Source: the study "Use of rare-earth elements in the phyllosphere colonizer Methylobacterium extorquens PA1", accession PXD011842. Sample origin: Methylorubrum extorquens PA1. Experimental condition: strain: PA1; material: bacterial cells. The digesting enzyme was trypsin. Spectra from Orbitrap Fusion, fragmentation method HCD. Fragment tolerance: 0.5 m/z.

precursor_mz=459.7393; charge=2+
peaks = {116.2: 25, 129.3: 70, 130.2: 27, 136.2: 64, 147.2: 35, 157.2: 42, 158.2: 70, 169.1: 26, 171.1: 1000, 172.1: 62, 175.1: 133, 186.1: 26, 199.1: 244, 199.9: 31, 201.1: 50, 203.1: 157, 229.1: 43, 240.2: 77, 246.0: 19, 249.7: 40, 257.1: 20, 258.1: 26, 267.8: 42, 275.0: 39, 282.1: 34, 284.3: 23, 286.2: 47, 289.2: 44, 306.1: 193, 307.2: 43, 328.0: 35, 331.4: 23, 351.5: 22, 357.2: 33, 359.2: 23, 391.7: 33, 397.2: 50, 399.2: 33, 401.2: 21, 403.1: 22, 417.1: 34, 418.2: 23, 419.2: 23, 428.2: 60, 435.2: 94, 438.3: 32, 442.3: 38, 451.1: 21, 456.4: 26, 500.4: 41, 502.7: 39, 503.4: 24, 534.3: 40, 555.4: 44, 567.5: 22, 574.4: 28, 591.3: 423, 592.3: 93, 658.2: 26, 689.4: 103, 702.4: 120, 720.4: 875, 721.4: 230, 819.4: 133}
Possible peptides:
  VVEGVEMR: very strong, 99%
Molecular formula: C38H67N11O13S
Mass error: -0.0 ppm
Explained intensity: 62%
Backbone bonds with an ion: 7 of 7
Protein: Alanine--tRNA ligase (alaS, A9W5Y4)
Location: 792-799
Order not fixed by the main ion series: none
Peak annotations: {"a2": 171.1, "y6": 720.4, "y5": 591.3, "b2": 199.1, "y6 13C": 721.4, "y2": 306.1, "y1": 175.1, "y7": 819.4, "y3": 435.2, "y5 13C": 592.3, "y4": 534.3, "a4": 357.2}